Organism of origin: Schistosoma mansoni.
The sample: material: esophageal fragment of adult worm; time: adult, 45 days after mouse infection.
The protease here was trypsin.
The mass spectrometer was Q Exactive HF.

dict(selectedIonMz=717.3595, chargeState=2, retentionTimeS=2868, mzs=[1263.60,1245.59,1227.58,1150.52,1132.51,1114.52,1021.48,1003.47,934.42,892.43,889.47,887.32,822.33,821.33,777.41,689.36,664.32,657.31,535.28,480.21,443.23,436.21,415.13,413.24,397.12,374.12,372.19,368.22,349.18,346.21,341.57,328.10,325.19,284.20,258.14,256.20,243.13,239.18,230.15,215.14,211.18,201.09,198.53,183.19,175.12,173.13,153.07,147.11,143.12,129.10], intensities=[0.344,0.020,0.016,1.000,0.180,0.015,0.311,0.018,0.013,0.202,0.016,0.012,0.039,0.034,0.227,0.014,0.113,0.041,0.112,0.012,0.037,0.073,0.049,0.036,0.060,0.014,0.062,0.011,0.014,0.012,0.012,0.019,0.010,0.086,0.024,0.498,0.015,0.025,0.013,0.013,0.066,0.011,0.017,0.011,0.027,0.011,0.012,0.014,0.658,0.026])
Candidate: (cam)-LLEEDLEVSSSR (probable, 85%)
Mods: carbamidomethylation on the N-terminus
Chemical formula: C59H100N16O25
Monoisotopic mass: 1432.7046 Da
Backbone bonds with an ion: 10 of 11
Residues whose order the peaks leave open: none
Peak annotations: y1 +R (175.12), y3 +SS (349.18), y4 +S (436.21), y5 +V (535.28), y6 +E (664.32), y7 +L (777.41), y8 +D (892.43), y9 +E (1021.48), y10 +E (1150.52), y11 +L (1263.60), b2 +(cam)-LL (284.20), b3 +E (413.24), b5 +ED (657.31), y9-H2O (1003.47), y10-H2O (1132.51), y11-H2O (1245.59), a1 (143.12), a2 (256.20), int. LE-CO (215.14), int. LE (243.13), int. EED (374.12)